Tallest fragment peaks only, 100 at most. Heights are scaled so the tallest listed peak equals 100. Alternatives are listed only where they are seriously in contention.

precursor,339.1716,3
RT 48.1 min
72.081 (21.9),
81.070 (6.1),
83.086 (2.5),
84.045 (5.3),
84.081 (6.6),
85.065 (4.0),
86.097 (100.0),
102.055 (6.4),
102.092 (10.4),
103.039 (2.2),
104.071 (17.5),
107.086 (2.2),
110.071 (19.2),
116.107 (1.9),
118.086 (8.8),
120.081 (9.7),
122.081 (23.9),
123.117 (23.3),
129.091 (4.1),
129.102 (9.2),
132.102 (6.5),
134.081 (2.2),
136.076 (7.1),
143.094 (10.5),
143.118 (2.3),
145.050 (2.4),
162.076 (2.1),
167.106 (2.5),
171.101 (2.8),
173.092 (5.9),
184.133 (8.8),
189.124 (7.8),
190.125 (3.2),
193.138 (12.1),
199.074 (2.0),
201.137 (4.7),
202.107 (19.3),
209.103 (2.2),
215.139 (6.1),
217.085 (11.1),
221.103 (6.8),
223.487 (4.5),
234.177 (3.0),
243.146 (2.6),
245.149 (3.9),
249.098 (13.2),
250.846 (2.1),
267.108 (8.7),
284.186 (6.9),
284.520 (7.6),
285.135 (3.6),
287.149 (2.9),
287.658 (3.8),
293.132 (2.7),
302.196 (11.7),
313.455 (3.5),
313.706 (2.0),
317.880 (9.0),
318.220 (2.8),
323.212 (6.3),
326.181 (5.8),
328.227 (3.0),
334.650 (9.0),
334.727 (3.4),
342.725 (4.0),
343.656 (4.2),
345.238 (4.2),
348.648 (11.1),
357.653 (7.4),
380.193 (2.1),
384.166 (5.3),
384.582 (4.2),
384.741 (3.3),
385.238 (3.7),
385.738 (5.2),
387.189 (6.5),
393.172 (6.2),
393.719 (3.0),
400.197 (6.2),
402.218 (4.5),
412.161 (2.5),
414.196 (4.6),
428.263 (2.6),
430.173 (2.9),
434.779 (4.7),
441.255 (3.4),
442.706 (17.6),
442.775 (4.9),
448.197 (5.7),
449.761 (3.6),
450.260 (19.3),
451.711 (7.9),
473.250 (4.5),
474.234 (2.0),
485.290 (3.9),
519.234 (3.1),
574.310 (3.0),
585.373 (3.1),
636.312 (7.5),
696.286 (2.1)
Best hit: LEHYFHAV
Probability correct: 99%
Mods: none; Formula: C49H66N12O12; Precursor error: +0.6 ppm; Intensity explained: 36%; Backbone bonds with an ion: 7 of 7; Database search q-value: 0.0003; From protein: Phosphoinositide 3-kinase regulatory subunit 6 (PIK3R6, Q5UE93); Species: Homo sapiens; Residues whose order the peaks leave open: none
Matched peaks: y1 (118.086); y2 (189.124); y3 (326.181); y4 (473.250); y5 (636.312); y6++ (387.189); y7++ (451.711); b3 (380.193); b6++ (414.196); y7-H2O++ (442.706); a2 (215.139); internal-EHY-H2O (412.161); internal-EHY (430.173); internal-HYF (448.197); internal-YFHA (519.234); imm(V) (72.081); imm(E-H2O) (84.045); imm(L/I) (86.097); imm(E) (102.055); imm(H) (110.071); imm(F) (120.081); imm(Y) (136.076)

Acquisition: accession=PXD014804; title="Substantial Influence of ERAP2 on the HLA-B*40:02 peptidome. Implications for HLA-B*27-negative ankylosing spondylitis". The sample originates from Homo sapiens. Sample conditions: strain: HMy2.C1R transfected with HLA-B*40:02; material: B lymphoblastoid cells; extract: HLA class I-bound peptides (W6/32 immunoaffinity, acid elution). Was there a digestion step? No, the peptides were measured without protease treatment. Instrument: Q Exactive; fragmentation: HCD.